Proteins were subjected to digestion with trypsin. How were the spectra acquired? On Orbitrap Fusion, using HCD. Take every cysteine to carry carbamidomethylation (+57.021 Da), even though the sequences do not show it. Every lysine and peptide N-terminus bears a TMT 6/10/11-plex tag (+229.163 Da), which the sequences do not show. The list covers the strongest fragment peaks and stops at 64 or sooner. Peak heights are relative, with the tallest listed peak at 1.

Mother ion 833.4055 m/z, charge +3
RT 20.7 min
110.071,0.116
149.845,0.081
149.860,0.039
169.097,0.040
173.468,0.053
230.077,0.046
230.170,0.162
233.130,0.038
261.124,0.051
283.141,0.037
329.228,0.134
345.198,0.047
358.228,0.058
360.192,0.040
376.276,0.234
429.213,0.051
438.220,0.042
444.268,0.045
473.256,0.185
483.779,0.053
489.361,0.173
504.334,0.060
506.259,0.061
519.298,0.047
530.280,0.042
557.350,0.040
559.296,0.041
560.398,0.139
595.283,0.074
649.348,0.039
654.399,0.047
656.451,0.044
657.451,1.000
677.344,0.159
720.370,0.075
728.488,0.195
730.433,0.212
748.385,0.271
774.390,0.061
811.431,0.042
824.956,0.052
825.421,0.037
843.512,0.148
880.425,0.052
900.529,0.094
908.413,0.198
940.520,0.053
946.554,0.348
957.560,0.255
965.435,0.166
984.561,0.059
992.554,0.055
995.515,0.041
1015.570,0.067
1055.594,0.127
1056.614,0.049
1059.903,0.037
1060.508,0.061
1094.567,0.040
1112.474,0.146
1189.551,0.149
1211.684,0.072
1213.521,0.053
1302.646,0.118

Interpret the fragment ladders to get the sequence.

At charge 3+, a precursor m/z of 833.4055 gives a neutral mass of 2497.195 Da.

y series read C-terminus first; origin at water plus a proton (19.018):
y1 376.276: +357.258 = K(+229.16)
y2 489.361: +113.085 = L/I
y3 560.398: +71.037 = A
y4 657.451: +97.053 = P
y5 728.488: +71.037 = A
y6 843.512: +115.024 = D
y7 957.560: +114.048 = N
Mass difference, last y ion to MH+: 1540.64 = unidentified residues

b ions read from the N-terminal end; the starting point is a proton (1.007):
b1 358.228: +357.221 = Q with the terminal +229.16
b2 473.256: +115.028 = maybe D
b3 530.280: +57.024 = G
b4 677.344: +147.064 = F
b5 748.385: +71.041 = A
b6 908.413: +160.028 = C(+57.02)
b7 965.435: +57.022 = G
b8 1112.474: +147.039 = M(+15.99)
b9 1213.521: +101.047 = T

Given the precursor mass, the b ion at 1213.521 and the y ion at 957.560 break bonds that are 328.13 apart: unidentified residues

Result: Q[115.028]GFACGM(+15.99)T[328.13]NDAPALK, incomplete where a mass is shown. L = Leu or Ile.

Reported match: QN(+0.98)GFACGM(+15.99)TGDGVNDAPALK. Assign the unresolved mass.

N(+0.98) accounts for the 115.028 gap (calc. 115.027).
GDGV accounts for the 328.13 gap (calc. 328.138).
Its calculated mass is 2497.198 Da, and the precursor gives 2497.195.

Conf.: confident, 99%
What each peak is: 169.10 [int(AP)]; 230.08 [int(ND)]; 230.17 [whole tag]; 329.23 [y4++]; 358.23 [b1]; 376.28 [y1]; 473.26 [b2]; 489.36 [y2]; 530.28 [b3]; 560.40 [y3]; 649.35 [a4]; 657.45 [y4]; 677.34 [b4]; 728.49 [y5]; 748.39 [b5]; 843.51 [y6]; 880.43 [a6]; 908.41 [b6]; 957.56 [y7]; 965.44 [b7]; 1112.47 [b8]; 1213.52 [b9]